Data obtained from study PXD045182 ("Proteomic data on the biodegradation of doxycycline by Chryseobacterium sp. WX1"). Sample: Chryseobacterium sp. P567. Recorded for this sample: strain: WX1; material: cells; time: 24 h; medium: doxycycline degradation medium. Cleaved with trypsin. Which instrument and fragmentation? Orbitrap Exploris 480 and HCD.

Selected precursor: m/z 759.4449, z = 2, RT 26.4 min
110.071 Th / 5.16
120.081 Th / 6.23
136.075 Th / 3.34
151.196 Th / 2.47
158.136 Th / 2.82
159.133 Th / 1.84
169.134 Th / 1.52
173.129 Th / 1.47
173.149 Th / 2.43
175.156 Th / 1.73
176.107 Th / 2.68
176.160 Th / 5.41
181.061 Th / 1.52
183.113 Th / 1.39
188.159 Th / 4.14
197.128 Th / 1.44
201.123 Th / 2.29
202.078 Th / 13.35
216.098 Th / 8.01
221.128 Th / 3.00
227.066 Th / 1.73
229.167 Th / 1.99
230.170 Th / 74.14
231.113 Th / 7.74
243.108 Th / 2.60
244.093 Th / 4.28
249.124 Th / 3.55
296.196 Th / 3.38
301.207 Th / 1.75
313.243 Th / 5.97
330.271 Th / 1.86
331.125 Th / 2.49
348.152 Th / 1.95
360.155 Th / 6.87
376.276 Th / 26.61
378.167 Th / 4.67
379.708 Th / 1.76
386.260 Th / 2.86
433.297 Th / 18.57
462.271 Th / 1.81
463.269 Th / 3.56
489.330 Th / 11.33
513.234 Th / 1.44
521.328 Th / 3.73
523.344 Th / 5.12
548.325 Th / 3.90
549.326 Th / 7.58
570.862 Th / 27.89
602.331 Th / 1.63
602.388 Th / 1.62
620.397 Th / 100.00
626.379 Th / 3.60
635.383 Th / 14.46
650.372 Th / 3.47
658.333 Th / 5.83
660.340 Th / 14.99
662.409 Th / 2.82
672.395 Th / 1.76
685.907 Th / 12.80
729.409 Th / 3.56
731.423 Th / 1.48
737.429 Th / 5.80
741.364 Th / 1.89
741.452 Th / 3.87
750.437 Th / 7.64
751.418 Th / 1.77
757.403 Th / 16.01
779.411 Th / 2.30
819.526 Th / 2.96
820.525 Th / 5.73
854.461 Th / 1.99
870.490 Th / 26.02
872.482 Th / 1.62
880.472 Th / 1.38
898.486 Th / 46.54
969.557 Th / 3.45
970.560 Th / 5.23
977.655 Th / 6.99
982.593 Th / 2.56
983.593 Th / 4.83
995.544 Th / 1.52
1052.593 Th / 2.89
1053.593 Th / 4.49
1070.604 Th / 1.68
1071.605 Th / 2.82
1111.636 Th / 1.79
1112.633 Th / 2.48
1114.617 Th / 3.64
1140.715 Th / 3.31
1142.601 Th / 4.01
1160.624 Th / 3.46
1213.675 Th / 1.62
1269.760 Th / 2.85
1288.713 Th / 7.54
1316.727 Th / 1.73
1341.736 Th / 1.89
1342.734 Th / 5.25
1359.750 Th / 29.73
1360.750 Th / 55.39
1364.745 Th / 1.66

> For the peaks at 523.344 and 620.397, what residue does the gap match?
Spacing 97.053 -> proline (P), residue mass 97.053.

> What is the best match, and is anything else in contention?
1) FTEYK(tmt)PFK(tmt) (prob. 0.99)

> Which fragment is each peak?
620.397 [y3], 230.170 [tag ion], 898.486 [b5], 570.862 [y5++], 376.276 [y1], 870.490 [a5], 635.383 [y6++], 685.907 [y7++], 489.330 [y4++], 231.113 [b2-H2O], 750.437 [precursor-H2O++], 977.655 [y4], 360.155 [b3-H2O], 120.081 [immonium F], 523.344 [y2], 378.167 [b3], 1142.601 [b7], 521.328 [int. YK(tmt)], 1114.617 [a7], 626.379 [y6-H2O++], 249.124 [b2], 650.372 [int. EYK(tmt)], 136.075 [immonium Y], 1140.715 [y5], 221.128 [a2], 1269.760 [y6], 751.418 [int. TEYK(tmt)], 602.388 [y3-H2O], 995.544 [b6], 880.472 [b5-H2O]

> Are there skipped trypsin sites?
There are none.

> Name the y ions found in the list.
y1, y2, y3, y4, y5, y6 and y7.

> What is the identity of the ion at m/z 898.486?
m/z 898.486 corresponds to b5, i.e. the first 5 residues (FTEYK), charge 1+.

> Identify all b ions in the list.
b2, b3, b5, b6 and b7.